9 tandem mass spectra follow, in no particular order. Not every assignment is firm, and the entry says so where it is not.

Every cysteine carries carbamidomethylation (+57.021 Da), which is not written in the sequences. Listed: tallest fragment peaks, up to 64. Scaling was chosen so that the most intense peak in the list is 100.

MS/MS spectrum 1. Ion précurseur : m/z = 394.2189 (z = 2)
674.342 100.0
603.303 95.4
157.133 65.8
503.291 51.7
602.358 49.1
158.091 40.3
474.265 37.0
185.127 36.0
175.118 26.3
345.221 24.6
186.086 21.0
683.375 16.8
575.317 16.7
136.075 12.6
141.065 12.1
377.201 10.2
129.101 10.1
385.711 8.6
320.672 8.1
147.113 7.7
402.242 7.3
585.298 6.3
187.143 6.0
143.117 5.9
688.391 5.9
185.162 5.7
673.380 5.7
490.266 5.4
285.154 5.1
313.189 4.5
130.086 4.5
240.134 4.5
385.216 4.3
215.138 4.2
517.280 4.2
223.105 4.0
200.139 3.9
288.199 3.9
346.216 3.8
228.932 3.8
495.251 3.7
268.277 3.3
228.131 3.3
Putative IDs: {"LAEEGIR": 0.95}
Mods: none
Bonds covered: 6 of 6
Source protein: Kinetochore-associated protein rod-1 (rod-1, Q20849)
Protein's organism: Caenorhabditis elegans
Neutral mass: 786.423 Da
Ion assignments:
- y1 +R, 175.118
- y2 +I, 288.199
- y3 +G, 345.221
- y4 +E, 474.265
- y5 +E, 603.303
- y6 +A, 674.342
- b2 +LA, 185.127
- y1-NH3, 158.091
- y5-H2O, 585.298
- a2, 157.133
- prec-H2O²⁺, 385.216
- prec-NH3²⁺, 385.711

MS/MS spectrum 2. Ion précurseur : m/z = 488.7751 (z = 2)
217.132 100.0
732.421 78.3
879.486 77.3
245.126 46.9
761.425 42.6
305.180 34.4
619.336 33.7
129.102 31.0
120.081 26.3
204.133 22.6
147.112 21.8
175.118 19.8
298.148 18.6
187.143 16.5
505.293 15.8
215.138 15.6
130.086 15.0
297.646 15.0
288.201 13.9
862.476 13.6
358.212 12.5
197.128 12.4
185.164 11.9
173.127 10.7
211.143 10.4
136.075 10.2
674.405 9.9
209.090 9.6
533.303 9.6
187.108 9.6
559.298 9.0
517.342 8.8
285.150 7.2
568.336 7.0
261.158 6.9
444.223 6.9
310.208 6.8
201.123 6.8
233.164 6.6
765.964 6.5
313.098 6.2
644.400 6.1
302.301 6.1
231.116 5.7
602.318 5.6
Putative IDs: {"PFLNSLTGK": 0.90}
Mods: none
Bonds covered: 7 of 8
Neutral mass: 975.536 Da
Ion assignments:
- y1 +K, 147.112
- y2 +G, 204.133
- y3 +T, 305.180
- y5 +SL, 505.293
- y6 +N, 619.336
- y7 +L, 732.421
- y8 +F, 879.486
- b2 +PF, 245.126
- b3 +L, 358.212
- y1-H2O, 129.102
- y1-NH3, 130.086
- y2-NH3, 187.108
- y4-NH3²⁺, 201.123
- y6-NH3, 602.318
- y8-NH3, 862.476
- a2, 217.132
- LT-CO internal, 187.143
- LT-H2O internal, 197.128
- LT internal, 215.138
- FL-CO internal, 233.164
- FL internal, 261.158
- immonium F, 120.081

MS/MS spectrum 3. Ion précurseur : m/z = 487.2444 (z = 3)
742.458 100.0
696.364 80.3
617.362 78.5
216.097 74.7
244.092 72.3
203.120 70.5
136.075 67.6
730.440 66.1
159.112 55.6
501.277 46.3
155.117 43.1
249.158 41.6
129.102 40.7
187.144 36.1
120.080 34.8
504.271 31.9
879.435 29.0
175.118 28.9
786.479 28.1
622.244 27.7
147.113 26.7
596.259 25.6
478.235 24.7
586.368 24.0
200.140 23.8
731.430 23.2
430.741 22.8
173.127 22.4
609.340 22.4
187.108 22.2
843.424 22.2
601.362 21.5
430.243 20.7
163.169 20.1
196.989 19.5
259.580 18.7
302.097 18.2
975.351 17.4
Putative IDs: unassigned
Neutral mass: 1458.711 Da

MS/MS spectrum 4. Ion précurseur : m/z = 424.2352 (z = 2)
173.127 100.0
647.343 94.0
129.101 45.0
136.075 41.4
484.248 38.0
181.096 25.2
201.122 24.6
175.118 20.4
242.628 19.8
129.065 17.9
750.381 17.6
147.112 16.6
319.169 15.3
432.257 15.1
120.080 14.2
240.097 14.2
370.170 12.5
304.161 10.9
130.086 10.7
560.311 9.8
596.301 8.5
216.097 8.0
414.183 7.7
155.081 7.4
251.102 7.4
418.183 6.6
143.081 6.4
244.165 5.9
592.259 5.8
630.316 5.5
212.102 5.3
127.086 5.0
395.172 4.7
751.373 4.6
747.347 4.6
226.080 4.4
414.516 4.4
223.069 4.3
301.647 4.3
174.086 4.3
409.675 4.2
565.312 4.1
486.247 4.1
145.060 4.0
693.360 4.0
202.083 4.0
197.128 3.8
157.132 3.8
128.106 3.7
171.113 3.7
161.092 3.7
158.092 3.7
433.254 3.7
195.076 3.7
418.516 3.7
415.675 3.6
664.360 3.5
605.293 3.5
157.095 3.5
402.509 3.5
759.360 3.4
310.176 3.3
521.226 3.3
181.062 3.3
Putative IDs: {"SISQLGSR": 0.75}
Neutral mass: 846.456 Da
Ion assignments:
- y1 +R, 175.118
- y3 +GS, 319.169
- y4 +L, 432.257
- y5 +Q, 560.311
- y6 +S, 647.343
- b2 +SI, 201.122
- y1-NH3, 158.092
- y6-NH3, 630.316
- a2, 173.127

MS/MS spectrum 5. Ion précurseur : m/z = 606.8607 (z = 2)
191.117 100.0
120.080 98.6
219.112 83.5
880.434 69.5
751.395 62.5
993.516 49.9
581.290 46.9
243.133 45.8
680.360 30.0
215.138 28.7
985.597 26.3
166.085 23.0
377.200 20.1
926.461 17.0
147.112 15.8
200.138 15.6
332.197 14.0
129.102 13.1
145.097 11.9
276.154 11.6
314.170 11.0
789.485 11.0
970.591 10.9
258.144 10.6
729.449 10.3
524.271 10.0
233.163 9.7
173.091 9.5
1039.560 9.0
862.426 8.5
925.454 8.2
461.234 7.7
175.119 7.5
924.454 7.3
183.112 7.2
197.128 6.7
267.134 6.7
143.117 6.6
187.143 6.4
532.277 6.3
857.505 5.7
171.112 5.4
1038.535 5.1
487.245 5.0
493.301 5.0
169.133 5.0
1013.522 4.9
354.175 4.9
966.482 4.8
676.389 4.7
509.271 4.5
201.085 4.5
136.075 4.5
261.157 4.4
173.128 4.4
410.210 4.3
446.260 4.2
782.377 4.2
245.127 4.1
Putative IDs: {"IELQAVLVAEK": 0.85}
Mods: none
Bonds covered: 6 of 10
Source protein: HTH OST-type domain-containing protein (lotr-1, A5Z2T6)
Protein's organism: Caenorhabditis elegans
Neutral mass: 1211.707 Da
Ion assignments:
- y1 +K, 147.112
- y2 +E, 276.154
- y4 +VA, 446.260
- y7 +AVL, 729.449
- y8 +Q, 857.505
- y9 +L, 970.591
- b2 +IE, 243.133
- y1-H2O, 129.102
- y2-H2O, 258.144
- a2, 215.138

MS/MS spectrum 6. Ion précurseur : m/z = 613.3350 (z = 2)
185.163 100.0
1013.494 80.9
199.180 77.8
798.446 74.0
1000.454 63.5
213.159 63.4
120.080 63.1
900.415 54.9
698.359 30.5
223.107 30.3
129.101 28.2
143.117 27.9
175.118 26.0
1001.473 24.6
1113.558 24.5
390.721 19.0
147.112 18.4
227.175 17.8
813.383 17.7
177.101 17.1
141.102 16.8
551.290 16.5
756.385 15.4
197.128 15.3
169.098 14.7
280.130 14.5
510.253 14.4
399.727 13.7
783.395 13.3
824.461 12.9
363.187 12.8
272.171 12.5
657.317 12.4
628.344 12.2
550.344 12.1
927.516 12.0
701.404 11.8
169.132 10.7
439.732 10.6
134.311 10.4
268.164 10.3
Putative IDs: {"IVISDFGFATR": 0.95}
Mods: none
Bonds covered: 6 of 10
Source protein: phosphorylase kinase (CELE_Y50D7A.3, Q9N3L4)
Protein's organism: Caenorhabditis elegans
Neutral mass: 1224.655 Da
Ion assignments:
- y1 +R, 175.118
- y5, 551.290
- y6 +F, 698.359
- y7 +D, 813.383
- y8 +S, 900.415
- y9 +I, 1013.494
- b2 +IV, 213.159
- a2, 185.163
- immonium F, 120.080

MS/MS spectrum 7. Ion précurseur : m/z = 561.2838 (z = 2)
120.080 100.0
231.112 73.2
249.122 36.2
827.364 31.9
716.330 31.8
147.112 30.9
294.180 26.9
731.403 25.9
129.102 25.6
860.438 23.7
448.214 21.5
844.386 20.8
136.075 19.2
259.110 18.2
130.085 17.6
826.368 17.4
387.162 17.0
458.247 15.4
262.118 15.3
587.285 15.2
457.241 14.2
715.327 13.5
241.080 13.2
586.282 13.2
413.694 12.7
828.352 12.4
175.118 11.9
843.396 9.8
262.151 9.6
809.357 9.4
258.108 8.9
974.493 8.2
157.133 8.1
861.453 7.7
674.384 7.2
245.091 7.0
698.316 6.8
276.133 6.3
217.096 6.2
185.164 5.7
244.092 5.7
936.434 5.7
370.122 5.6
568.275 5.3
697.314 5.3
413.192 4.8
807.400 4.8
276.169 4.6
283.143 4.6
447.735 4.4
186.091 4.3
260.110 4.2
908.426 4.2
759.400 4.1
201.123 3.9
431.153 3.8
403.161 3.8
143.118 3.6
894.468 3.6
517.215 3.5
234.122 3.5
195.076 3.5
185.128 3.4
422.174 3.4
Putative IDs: {"FNEGLLGESR": 0.98}
Mods: none
Bonds covered: 7 of 9
Source protein: Protein pad-1 (pad-1, Q9XW10)
Protein's organism: Caenorhabditis elegans
Neutral mass: 1120.553 Da
Ion assignments:
- y1 +R, 175.118
- y2 +S, 262.151
- y4 +GE, 448.214
- y6 +LL, 674.384
- y7 +G, 731.403
- y8 +E, 860.438
- y9 +N, 974.493
- b2 +FN, 262.118
- b2-NH3, 245.091
- b4-NH3, 431.153
- b8-NH3, 843.396
- a2, 234.122
- immonium F, 120.080

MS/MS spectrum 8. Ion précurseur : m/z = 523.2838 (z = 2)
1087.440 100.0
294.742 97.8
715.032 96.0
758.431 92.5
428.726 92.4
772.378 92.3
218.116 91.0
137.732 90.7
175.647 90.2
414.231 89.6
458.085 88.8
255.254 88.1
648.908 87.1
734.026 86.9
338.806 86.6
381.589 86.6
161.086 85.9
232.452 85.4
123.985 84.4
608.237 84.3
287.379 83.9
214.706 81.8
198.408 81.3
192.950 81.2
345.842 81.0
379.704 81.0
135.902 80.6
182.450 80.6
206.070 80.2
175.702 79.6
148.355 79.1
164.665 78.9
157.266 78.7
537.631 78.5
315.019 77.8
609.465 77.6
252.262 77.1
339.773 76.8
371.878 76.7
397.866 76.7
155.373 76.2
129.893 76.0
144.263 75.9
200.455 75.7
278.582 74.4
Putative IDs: none found
Neutral mass: 1044.553 Da

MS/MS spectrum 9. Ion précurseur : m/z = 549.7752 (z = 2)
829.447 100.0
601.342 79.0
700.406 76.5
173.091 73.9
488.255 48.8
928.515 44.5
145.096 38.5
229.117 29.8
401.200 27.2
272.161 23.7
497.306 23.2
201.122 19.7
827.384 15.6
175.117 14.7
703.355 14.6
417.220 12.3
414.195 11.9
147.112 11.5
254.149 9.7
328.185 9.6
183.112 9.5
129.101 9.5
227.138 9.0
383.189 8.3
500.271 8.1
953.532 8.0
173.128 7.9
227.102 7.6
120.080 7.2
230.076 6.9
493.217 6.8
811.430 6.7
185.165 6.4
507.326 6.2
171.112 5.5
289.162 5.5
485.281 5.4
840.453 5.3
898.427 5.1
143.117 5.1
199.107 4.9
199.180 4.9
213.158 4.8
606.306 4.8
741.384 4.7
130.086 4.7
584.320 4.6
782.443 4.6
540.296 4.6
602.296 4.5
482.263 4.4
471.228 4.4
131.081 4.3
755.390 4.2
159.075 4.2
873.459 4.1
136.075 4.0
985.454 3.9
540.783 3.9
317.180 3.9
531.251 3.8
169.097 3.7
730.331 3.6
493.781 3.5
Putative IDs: {"LSAPEPDVDR": 0.80}
Neutral mass: 1097.536 Da
Ion assignments:
- y1 +R, 175.117
- y6, 730.331
- y7 +P, 827.384
- y7²⁺, 414.195
- y8 +A, 898.427
- y9 +S, 985.454
- b2 +LS, 201.122
- b3 +A, 272.161
- b2-H2O, 183.112
- b3-H2O, 254.149
- a2, 173.128

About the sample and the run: Organism(s): Caenorhabditis elegans. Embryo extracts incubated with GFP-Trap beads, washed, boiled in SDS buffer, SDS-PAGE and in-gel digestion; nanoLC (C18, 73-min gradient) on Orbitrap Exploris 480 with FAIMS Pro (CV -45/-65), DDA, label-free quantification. Digest: trypsin. The fragmentation method was HCD, and the measurements were made on Orbitrap Exploris 480.